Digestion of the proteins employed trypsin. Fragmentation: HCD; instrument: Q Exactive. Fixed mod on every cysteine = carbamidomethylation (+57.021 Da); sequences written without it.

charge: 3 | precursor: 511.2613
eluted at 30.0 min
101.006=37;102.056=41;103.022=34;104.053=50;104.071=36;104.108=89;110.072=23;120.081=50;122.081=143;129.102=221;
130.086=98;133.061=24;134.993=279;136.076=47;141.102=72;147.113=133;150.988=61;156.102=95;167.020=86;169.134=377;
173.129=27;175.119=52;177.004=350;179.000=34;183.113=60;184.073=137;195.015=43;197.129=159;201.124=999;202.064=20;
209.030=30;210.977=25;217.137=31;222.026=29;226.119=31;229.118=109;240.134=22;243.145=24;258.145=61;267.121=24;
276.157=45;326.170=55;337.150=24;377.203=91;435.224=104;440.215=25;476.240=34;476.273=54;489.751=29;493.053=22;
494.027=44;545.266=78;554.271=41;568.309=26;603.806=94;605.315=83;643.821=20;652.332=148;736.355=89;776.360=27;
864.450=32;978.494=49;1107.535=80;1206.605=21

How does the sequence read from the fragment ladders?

In neutral form, the 3+ precursor at m/z 511.2613 has a mass of 1530.762 Da.

y series, read from the C-terminus, starting from water plus a proton (19.018):
y1 147.113: +128.095 = K
y2 276.157: +129.044 = E
y3 377.203: +101.046 = T
y4 476.273: +99.070 = V
y5 605.315: +129.042 = E
y6 736.355: +131.040 = M
y7 864.450: +128.095 = K
y8 978.494: +114.044 = N
y9 1107.535: +129.041 = E
y10 1206.605: +99.070 = V
Subtracting the last y ion from MH+: 325.16 = residues left unassigned

b ladder from the N-terminus, baseline proton = 1.007:
b2 229.118: +228.111 = a gap that could be D + L/I, or E + V, or M + P
b3 326.170: +97.052 = P

So far the sequence reads [228.111]PVENKMEVTEK, with masses in place of the unread parts.

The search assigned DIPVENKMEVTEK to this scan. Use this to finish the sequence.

The gap of 228.111 is DI, calculated 228.111.
Calculated mass 1530.760 Da; observed 1530.762 Da.

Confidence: firm
Matched peaks: 102.056: imm(E), 104.053: imm(M), 129.102: y1-H2O, 130.086: y1-NH3, 147.113: y1, 169.134: int(PV-CO), 197.129: int(PV), 201.124: a2, 229.118: b2, 243.145: int(NK), 258.145: y2-H2O, 276.157: y2, 326.170: b3, 377.203: y3, 435.224: y11+++, 440.215: int(PVEN), 476.273: y4, 489.751: y8++, 545.266: y9-H2O++, 568.309: int(PVENK), 603.806: y10++, 605.315: y5, 643.821: y11-NH3++, 652.332: y11++, 736.355: y6, 864.450: y7, 978.494: y8, 1107.535: y9, 1206.605: y10